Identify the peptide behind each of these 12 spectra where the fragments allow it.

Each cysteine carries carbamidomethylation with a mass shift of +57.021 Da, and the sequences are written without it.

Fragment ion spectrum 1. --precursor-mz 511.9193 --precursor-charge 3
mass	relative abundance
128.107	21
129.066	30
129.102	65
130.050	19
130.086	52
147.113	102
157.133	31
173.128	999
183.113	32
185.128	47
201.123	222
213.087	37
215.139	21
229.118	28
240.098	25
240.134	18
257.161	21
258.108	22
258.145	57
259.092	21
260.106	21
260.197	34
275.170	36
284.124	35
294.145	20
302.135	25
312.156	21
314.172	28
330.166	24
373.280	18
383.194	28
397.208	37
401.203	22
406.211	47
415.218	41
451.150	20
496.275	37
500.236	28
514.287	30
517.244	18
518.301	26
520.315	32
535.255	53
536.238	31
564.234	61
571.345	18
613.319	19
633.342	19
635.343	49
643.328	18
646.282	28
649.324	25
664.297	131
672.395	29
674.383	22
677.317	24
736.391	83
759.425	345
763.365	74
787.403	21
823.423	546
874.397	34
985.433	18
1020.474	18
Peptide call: IAETVEQVEEMQK, very strong
Calculated monoisotopic mass: 1532.7392 Da
Bond coverage: 11 of 12
Neutral mass: 1532.736 Da
Residues the ladder does not order: I1-A2
Peak annotations:
129.102 y1-H2O
130.086 y1-NH3
147.113 y1
157.133 a2
185.128 b2
257.161 y2-H2O
258.145 y2-NH3
275.170 y2
284.124 internal AET-H2O
302.135 internal AET
312.156 internal ETV-H2O
314.172 b3
330.166 internal ETV
397.208 b4-H2O
401.203 internal AETV
406.211 y3
415.218 b4
496.275 b5-H2O
514.287 b5
517.244 y4-H2O
535.255 y4
643.328 b6
646.282 y5-H2O
664.297 y5
763.365 y6
874.397 y7-NH3
1020.474 y8

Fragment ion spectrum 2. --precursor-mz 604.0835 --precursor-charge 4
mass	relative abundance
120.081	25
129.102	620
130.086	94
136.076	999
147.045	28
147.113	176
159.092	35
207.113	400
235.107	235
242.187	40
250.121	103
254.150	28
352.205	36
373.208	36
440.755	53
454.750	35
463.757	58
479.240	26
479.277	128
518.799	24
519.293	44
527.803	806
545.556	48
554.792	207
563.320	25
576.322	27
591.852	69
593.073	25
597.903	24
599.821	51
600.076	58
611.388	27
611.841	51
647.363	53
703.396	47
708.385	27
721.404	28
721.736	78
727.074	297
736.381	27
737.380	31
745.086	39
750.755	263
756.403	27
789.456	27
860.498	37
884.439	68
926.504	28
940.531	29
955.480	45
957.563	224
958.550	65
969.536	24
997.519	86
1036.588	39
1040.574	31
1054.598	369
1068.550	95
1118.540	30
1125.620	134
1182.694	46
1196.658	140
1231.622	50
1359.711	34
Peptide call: YAANNERWIIKPPASARGTGIK, very strong
Calculated monoisotopic mass: 2412.3026 Da
Bond coverage: 10 of 21
Neutral mass: 2412.305 Da
Residues the ladder does not order: N4-I9, S15-I21
Peak annotations:
129.102 y1-H2O
130.086 y1-NH3
136.076 immonium Y
147.113 y1
159.092 immonium W
207.113 a2
235.107 b2
242.187 y2-H2O
352.205 y11+++
479.277 y10++
518.799 y11-H2O++
519.293 y11-NH3++
527.803 y11++
545.556 y20++++
563.320 y21++++
591.852 y12++
599.821 p-NH3++++
600.076 p-NH3++++ iso1
703.396 y19+++
727.074 y20+++
750.755 y21+++
756.403 b21+++
789.456 y8
860.498 y9
1036.588 y11-H2O
1054.598 y11
1068.550 b20-H2O++
1118.540 b9
1125.620 y21++
1182.694 y12
1231.622 b10
1359.711 b11

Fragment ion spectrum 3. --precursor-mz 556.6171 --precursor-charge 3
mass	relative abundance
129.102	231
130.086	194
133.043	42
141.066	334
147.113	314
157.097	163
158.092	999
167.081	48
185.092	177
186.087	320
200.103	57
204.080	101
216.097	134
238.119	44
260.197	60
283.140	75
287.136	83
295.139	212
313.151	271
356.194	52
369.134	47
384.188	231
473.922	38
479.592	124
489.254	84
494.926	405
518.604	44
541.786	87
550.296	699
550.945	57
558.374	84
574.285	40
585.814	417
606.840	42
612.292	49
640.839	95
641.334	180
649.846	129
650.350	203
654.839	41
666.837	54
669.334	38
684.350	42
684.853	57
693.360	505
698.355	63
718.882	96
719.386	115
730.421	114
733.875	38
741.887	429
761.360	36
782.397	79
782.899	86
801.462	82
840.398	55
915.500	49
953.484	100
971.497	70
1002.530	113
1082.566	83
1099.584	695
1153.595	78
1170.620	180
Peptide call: NAPSQAPSNAGDRAALK, strong
Calculated monoisotopic mass: 1666.8387 Da
Bond coverage: 13 of 16
Neutral mass: 1666.829 Da
Residues the ladder does not order: G11-D12, R13-A15
Peak annotations:
129.102 y1-H2O
130.086 y1-NH3
147.113 y1
157.097 internal PS-CO
158.092 a2
167.081 internal PS-H2O
185.092 internal PS
186.087 b2
200.103 internal QA
216.097 internal SQ
260.197 y2
283.140 b3
287.136 internal SQA
295.139 internal PSQ-H2O
313.151 internal PSQ
384.188 internal APSQ
494.926 y15+++
518.604 y16+++
541.786 y11-NH3++
550.296 y11++
550.945 p-NH3+++
558.374 y5
585.814 y12++
640.839 y13-H2O++
641.334 y13-NH3++
649.846 y13++
650.350 y13++ iso1
684.350 y14-H2O++
684.853 y14-NH3++
693.360 y14++
730.421 y7
741.887 y15++
801.462 y8
915.500 y9
1002.530 y10
1082.566 y11-NH3
1099.584 y11
1153.595 y12-NH3
1170.620 y12

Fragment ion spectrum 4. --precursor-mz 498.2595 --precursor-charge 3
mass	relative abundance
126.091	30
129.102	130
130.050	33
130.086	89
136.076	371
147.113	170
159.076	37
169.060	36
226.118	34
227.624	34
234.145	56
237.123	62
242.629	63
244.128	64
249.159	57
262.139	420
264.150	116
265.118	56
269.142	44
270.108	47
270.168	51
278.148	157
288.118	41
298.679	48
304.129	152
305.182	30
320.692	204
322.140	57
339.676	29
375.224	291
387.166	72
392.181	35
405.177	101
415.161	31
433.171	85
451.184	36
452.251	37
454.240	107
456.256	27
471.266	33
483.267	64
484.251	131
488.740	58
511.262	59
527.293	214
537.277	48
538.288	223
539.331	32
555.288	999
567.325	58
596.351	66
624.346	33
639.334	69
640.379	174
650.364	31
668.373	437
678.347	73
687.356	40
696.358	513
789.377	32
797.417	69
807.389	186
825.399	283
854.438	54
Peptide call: TPREAIEGTYIDK, very strong
Calculated monoisotopic mass: 1491.7569 Da
Bond coverage: 9 of 12
Neutral mass: 1491.757 Da
Residues the ladder does not order: T1-E4
Peak annotations:
129.102 y1-H2O
130.086 y1-NH3
136.076 immonium Y
147.113 y1
159.076 internal GT
237.123 internal TY-CO
242.629 b4++
244.128 y2-H2O
262.139 y2
265.118 internal TY
269.142 b5-H2O++
270.108 internal EGT-H2O
278.148 b5++
288.118 internal EGT
304.129 internal GTY-H2O
322.140 internal GTY
339.676 y6-H2O++
375.224 y3
392.181 internal YID
451.184 internal EGTY
454.240 internal PREA
456.256 a4
484.251 b4
527.293 a5
537.277 b5-H2O
538.288 y4
555.288 b5
567.325 internal PREAI
639.334 y5
640.379 a6
650.364 b6-H2O
668.373 b6
678.347 y6-H2O
687.356 y12-H2O++
696.358 y6
797.417 b7
807.389 y7-H2O
825.399 y7
854.438 b8

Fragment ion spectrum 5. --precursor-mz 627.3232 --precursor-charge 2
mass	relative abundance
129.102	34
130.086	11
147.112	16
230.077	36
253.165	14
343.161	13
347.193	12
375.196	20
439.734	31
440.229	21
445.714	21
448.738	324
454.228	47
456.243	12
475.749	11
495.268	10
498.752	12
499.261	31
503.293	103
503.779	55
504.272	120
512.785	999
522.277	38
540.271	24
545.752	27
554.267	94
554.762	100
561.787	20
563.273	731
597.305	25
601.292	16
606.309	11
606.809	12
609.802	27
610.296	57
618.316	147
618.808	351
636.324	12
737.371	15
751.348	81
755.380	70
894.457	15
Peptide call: NDIRHDRAEK, very strong
Calculated monoisotopic mass: 1252.6272 Da
Bond coverage: 7 of 9
Neutral mass: 1252.632 Da
Residues the ladder does not order: N1-D2, A8-E9
Peak annotations:
129.102 y1-H2O
130.086 y1-NH3
147.112 y1
230.077 b2
343.161 b3
347.193 y3
445.714 b7-NH3++
454.228 b7++
456.243 y7++
499.261 b4
503.293 y4
503.779 y8-H2O++
504.272 y8-NH3++
512.785 y8++
522.277 internal DIRH
545.752 b9-NH3++
554.267 b9++
561.787 y9-NH3++
601.292 y5-NH3
618.316 y5
618.808 p-NH3++
636.324 b5
737.371 y6-H2O
751.348 b6
755.380 y6
894.457 y7-NH3

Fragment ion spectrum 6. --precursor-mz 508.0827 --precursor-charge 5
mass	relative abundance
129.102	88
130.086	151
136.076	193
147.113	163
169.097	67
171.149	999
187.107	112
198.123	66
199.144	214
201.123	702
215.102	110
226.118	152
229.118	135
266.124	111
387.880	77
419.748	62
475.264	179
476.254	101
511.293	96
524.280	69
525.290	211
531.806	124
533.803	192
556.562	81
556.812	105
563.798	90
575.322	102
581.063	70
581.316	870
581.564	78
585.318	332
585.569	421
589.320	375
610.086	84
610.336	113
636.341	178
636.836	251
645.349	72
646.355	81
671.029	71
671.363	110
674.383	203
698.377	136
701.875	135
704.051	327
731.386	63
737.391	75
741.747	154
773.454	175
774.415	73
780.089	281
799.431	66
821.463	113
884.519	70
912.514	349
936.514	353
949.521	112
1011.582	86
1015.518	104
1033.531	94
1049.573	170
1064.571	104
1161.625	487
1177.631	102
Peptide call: VVDIVLRDSLHQPQYVERLEK, very strong
Calculated monoisotopic mass: 2535.3809 Da
Bond coverage: 12 of 20
Neutral mass: 2535.377 Da
Residues the ladder does not order: L6-L10, E17-E20
Peak annotations:
129.102 y1-H2O
130.086 y1-NH3
136.076 immonium Y
147.113 y1
171.149 a2
187.107 internal VD-CO
198.123 internal QP-CO
199.144 b2
201.123 internal SL
215.102 internal VD
226.118 internal QP
229.118 internal DI
266.124 internal HQ
387.880 y9+++
476.254 y11+++
524.280 y8-NH3++
581.316 y9++
636.341 y10-H2O++
636.836 y10-NH3++
645.349 y10++
671.029 y16+++
671.363 y16+++ iso1
674.383 y5
704.051 y17+++
741.747 y18+++
773.454 y6
780.089 y19+++
936.514 y7
1064.571 y8
1161.625 y9

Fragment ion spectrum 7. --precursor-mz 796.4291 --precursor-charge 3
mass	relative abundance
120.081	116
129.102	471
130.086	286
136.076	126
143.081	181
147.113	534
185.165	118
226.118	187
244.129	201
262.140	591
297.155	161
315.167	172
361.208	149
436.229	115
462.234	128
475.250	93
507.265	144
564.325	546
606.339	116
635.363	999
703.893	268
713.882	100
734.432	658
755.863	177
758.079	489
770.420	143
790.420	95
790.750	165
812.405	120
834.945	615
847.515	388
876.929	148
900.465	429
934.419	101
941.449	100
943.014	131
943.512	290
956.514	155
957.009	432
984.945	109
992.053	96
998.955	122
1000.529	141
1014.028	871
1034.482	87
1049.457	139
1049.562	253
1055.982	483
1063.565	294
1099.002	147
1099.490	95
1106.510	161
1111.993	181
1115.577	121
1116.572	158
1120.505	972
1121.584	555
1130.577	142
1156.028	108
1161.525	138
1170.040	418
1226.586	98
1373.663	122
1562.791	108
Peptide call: DQGLTRAFRNIPGIEMLNVDK, strong
Calculated monoisotopic mass: 2386.2427 Da
Bond coverage: 10 of 20
Neutral mass: 2386.265 Da
Residues the ladder does not order: Q2-I11, P12-G13
Peak annotations:
120.081 immonium F
129.102 y1-H2O
130.086 y1-NH3
147.113 y1
244.129 y2-H2O
262.140 y2
361.208 y3
436.229 b8-H2O++
475.250 y4
713.882 b13++
758.079 y20+++
770.420 b14++
790.420 p-H2O+++
790.750 p-NH3+++
834.945 b15++
900.465 b16++
957.009 b17++
1014.028 b18++
1063.565 b19++
1115.577 y10
1116.572 y10 iso1

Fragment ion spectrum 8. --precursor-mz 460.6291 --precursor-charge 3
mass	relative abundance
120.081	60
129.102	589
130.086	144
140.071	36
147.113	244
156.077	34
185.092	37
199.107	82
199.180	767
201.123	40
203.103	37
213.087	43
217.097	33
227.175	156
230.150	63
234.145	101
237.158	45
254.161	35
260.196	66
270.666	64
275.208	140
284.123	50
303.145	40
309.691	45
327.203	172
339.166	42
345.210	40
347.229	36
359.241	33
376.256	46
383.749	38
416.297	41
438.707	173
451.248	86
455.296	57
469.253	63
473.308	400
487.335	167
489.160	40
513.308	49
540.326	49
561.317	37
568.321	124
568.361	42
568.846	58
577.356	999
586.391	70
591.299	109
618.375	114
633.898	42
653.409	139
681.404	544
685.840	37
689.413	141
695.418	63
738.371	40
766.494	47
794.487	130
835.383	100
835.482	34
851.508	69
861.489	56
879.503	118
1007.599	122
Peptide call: LIPRNTVIPTKK, very strong
Calculated monoisotopic mass: 1378.8660 Da
Bond coverage: 8 of 11
Neutral mass: 1378.865 Da
Residues the ladder does not order: P3-T6
Peak annotations:
129.102 y1-H2O
130.086 y1-NH3
147.113 y1
199.107 internal PT
199.180 a2
201.123 internal TV
227.175 b2
230.150 internal TK
237.158 y4++
254.161 internal PR
275.208 y2
327.203 internal PTK
376.256 y3
455.296 y4-H2O
469.253 internal PRNT
473.308 y4
568.321 internal PRNTV
568.846 y10-NH3++
577.356 y10++
586.391 y5
633.898 y11++
681.404 internal PRNTVI
695.418 b6
766.494 a7
794.487 b7

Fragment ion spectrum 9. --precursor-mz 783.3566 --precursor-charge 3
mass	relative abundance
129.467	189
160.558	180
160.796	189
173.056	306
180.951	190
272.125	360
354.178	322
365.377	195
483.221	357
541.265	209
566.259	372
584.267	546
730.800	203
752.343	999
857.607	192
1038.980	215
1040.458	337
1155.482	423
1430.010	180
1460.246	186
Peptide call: DGVPAGQETPLQDSSNPDTYEK, weak
Neutral mass: 2347.048 Da
Peak annotations:
173.056 b2
272.125 b3
354.178 internal PAGQ
483.221 internal PAGQE
541.265 internal PLQDS
584.267 internal PAGQET
752.343 y6
1038.980 y19++
1040.458 y9
1155.482 y10

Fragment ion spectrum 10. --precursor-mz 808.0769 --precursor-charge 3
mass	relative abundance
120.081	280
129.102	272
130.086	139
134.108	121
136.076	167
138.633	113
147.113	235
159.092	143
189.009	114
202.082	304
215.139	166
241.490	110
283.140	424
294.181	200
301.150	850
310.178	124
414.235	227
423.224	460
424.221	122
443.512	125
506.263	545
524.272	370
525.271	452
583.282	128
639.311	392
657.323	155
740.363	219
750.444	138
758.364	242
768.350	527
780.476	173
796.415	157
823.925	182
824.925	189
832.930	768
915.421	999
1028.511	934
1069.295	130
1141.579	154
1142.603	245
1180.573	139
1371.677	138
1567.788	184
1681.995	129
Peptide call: NSVLDGATPPVETIIFENTNYK, very strong
Calculated monoisotopic mass: 2421.2064 Da
Bond coverage: 17 of 21
Neutral mass: 2421.209 Da
Residues the ladder does not order: N1-S2, D5-A7, P10-V11
Peak annotations:
120.081 immonium F
129.102 y1-H2O
130.086 y1-NH3
136.076 immonium Y
147.113 y1
202.082 b2
215.139 internal TI
283.140 b3-H2O
294.181 internal PPV
301.150 b3
310.178 y2
414.235 b4
423.224 internal PPVE
424.221 y3
524.272 internal PPVET
525.271 y4
639.311 y5
657.323 b7
740.363 b8-H2O
758.364 b8
768.350 y6
823.925 y14-H2O++
832.930 y14++
915.421 y7
1028.511 y8
1141.579 y9
1180.573 b12
1371.677 y11
1567.788 y13

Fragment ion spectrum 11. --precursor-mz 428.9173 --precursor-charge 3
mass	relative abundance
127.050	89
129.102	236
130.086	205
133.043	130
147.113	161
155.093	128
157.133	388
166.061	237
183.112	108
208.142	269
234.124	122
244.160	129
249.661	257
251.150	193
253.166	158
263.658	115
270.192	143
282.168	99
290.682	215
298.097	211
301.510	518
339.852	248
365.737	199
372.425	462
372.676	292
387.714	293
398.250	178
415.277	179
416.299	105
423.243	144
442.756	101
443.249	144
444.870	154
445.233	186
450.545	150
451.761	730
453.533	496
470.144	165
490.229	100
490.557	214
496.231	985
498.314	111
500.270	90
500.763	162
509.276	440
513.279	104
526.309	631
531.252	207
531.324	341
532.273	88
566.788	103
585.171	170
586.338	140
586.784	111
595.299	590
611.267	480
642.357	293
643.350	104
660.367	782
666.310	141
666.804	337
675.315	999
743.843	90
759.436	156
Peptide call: LRQQVEDRLK, very strong
Calculated monoisotopic mass: 1283.7310 Da
Bond coverage: 8 of 9
Neutral mass: 1283.730 Da
Residues the ladder does not order: L1-R2
Peak annotations:
129.102 y1-H2O
130.086 y1-NH3
147.113 y1
253.166 b2-NH3
263.658 b4++
270.192 b2
398.250 b3
416.299 y3
423.243 p-NH3+++
498.314 a4
513.279 b8++
526.309 b4
531.324 y4
642.357 y5-H2O
660.367 y5
759.436 y6

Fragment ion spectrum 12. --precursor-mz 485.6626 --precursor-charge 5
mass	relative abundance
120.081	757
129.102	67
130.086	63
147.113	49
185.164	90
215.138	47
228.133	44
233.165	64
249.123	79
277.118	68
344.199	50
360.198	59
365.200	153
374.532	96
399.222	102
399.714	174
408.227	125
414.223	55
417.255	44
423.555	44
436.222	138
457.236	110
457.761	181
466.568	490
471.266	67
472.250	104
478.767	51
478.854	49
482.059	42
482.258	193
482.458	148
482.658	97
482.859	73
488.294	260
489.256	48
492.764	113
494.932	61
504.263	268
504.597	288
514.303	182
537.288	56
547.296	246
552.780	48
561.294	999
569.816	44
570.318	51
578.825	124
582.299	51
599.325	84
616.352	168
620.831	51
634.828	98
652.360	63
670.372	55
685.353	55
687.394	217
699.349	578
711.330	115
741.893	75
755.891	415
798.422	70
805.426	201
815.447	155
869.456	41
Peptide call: LRSDNERLHFELVQAQARNK, very strong
Calculated monoisotopic mass: 2423.2782 Da
Bond coverage: 13 of 19
Neutral mass: 2423.277 Da
Residues the ladder does not order: L1-D4, N5-R7, R18-N19
Peak annotations:
120.081 immonium F
129.102 y1-H2O
130.086 y1-NH3
147.113 y1
228.133 internal VQ
249.123 internal FE-CO
277.118 internal FE
344.199 y6++
374.532 b9+++
399.714 y7-NH3++
408.227 y7++
417.255 y3
423.555 b10+++
436.222 b7++
457.761 y8++
466.568 b11+++
471.266 y4-NH3
472.250 b4
482.059 p-H2O^5
482.258 p-NH3^5
482.458 p-NH3^5 iso1
482.658 p-NH3^5 iso2
482.859 p-NH3^5 iso3
488.294 y4
492.764 b8++
504.263 b12+++
504.597 b12+++ iso1
514.303 y9++
537.288 b13+++
552.780 b9-NH3++
561.294 b9++
569.816 y10-H2O++
570.318 y10-H2O++ iso1
578.825 y10++
599.325 y5-NH3
616.352 y5
634.828 b10++
652.360 y11++
687.394 y6
699.349 b11++
755.891 b12++
798.422 y7-NH3
805.426 b13++
815.447 y7
869.456 b14++

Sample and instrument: Source species: Trichoplusia ni. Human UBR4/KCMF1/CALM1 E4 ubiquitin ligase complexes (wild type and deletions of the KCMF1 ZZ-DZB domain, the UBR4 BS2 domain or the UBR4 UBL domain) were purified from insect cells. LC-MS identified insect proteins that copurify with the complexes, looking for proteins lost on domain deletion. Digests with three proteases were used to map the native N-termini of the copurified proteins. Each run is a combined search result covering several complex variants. Experimental condition: strain: High Five cells; material: purified recombinant human UBR4/KCMF1/CALM1 complex with copurified insect proteins; extract: HisTrap affinity and size-exclusion purification. Protease for the digest: trypsin. The instrument was Orbitrap Exploris 480, and the fragmentation method was HCD.